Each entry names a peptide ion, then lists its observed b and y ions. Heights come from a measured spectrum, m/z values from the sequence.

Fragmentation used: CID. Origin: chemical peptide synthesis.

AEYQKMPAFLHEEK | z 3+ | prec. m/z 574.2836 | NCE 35
- 201.087 (8) "b2"
- 203.103 (1) "y3++"
- 271.632 (3) "y4++"
- 276.155 (9) "y2"
- 310.656 (1) "b5++"
- 328.174 (4) "y5++"
- 364.150 (3) "b3"
- 376.176 (1) "b6++"
- 401.708 (8) "y6++"
- 405.198 (3) "y3"
- 424.702 (3) "b7++"
- 437.227 (1) "y7++"
- 460.221 (3) "b8++"
- 485.753 (13) "y8++"
- 492.209 (3) "b4"
- 533.755 (5) "b9++"
- 542.257 (23) "y4"
- 551.273 (16) "y9++"
- 590.297 (1) "b10++"
- 615.321 (14) "y10++"
- 620.304 (5) "b5"
- 655.341 (15) "y5"
- 658.826 (7) "b11++"
- 679.350 (7) "y11++"
- 723.348 (34) "b12++"
- 751.344 (15) "b6"
- 760.882 (100) "y12++"
- 787.869 (14) "b13++"
- 802.409 (15) "y6"
- 825.403 (4) "y13++"
- 848.397 (1) "b7"
- 873.446 (5) "y7"
- 919.434 (7) "b8"
- 970.499 (15) "y8"
- 1066.503 (4) "b9"
- 1101.540 (3) "y9"
- 1179.587 (2) "b10"
- 1229.635 (1) "y10"
- 1316.646 (1) "b11"

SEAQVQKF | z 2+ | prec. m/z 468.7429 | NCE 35
- 166.086 (37) "y1"
- 217.082 (64) "b2"
- 261.158 (1) "y4++"
- 288.119 (14) "b3"
- 294.181 (67) "y2"
- 325.187 (1) "y5++"
- 360.706 (8) "y6++"
- 386.203 (27) "b7++"
- 416.178 (26) "b4"
- 422.240 (35) "y3"
- 425.227 (4) "y7++"
- 515.246 (35) "b5"
- 521.308 (33) "y4"
- 643.305 (60) "b6"
- 649.367 (20) "y5"
- 720.404 (100) "y6"
- 771.400 (60) "b7"
- 849.446 (1) "y7"

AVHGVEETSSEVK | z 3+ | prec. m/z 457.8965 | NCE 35
- 147.113 (6) "y1"
- 171.113 (2) "b2"
- 183.100 (2) "b4++"
- 231.632 (2) "y4++"
- 246.181 (50) "y2"
- 275.148 (10) "y5++"
- 297.156 (13) "b6++"
- 308.172 (11) "b3"
- 325.671 (38) "y6++"
- 361.677 (46) "b7++"
- 365.193 (4) "b4"
- 375.224 (5) "y3"
- 390.193 (12) "y7++"
- 412.201 (84) "b8++"
- 462.256 (9) "y4"
- 464.262 (9) "b5"
- 499.233 (5) "b10++"
- 504.248 (1) "y9++"
- 532.759 (2) "y10++"
- 549.288 (100) "y5"
- 563.754 (15) "b11++"
- 593.304 (27) "b6"
- 601.288 (3) "y11++"
- 613.288 (13) "b12++"
- 650.336 (49) "y6"
- 722.347 (26) "b7"
- 779.378 (14) "y7"
- 823.394 (5) "b8"
- 910.427 (1) "b9"
- 1126.501 (1) "b11"

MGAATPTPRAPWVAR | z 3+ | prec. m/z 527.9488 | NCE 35
- 173.116 (1) "y3++"
- 175.119 (1) "y1"
- 189.069 (5) "b2"
- 246.156 (1) "y2"
- 260.106 (10) "b3"
- 266.156 (1) "y4++"
- 331.143 (6) "b4"
- 345.224 (1) "y3"
- 350.200 (1) "y6++"
- 428.251 (1) "y7++"
- 432.191 (9) "b5"
- 442.226 (1) "b9++"
- 476.777 (1) "y8++"
- 477.745 (1) "b10++"
- 526.271 (1) "b11++"
- 575.828 (54) "y10++"
- 619.311 (1) "b12++"
- 626.352 (44) "y11++"
- 628.357 (1) "y5"
- 630.292 (1) "b7"
- 661.870 (22) "y12++"
- 668.845 (2) "b13++"
- 697.389 (37) "y13++"
- 699.394 (2) "y6"
- 704.364 (1) "b14++"
- 725.899 (100) "y14++"
- 727.344 (9) "b8"
- 883.445 (1) "b9"
- 954.483 (1) "b10"